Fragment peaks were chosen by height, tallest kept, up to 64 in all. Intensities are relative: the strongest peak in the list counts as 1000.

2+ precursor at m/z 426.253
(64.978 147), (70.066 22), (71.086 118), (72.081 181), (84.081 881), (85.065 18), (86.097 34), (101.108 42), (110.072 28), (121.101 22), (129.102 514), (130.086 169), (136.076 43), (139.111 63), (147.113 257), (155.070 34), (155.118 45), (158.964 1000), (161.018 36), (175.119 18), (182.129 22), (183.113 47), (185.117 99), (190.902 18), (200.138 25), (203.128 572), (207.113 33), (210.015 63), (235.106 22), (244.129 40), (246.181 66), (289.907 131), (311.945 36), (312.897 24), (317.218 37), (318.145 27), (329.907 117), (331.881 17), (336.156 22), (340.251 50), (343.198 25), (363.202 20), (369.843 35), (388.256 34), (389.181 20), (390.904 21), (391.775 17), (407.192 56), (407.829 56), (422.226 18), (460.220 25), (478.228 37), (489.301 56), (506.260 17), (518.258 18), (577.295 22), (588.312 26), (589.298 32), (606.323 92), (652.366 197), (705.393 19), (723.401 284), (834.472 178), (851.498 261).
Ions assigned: 72.081 imm V | 84.081 imm K-NH3 | 101.108 a1 | 129.102 y1-H2O | 130.086 y1-NH3 | 136.076 imm Y | 147.113 y1 | 182.129 b2-H2O | 183.113 b2-NH3 | 200.138 b2 | 244.129 int(TAA) | 246.181 y2 | 317.218 y3 | 318.145 int(AYT-H2O) | 336.156 int(AYT) | 343.198 int(TAAV) | 363.202 b3 | 388.256 y4 | 407.192 int(AYTA) | 489.301 y5 | 518.258 b5-NH3 | 588.312 b6-H2O | 589.298 b6-NH3 | 606.323 b6 | 652.366 y6 | 705.393 b7 | 723.401 y7 | 851.498 precursor
Best candidate: KAYTAAVK (prob. 0.99)
Modified residues: none; Theoretical neutral mass: 850.4913 Da; Bond coverage: 7 of 7; Taxon: Nitrososphaera viennensis; Neutral mass: 850.491 Da; Order not shown by the fragments: none

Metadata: Sample origin: Nitrososphaera viennensis EN76. enzyme=trypsin. The experiment used Q Exactive HF as its mass spectrometer. Charge deconvolution was applied to those fragments whose charge was readable.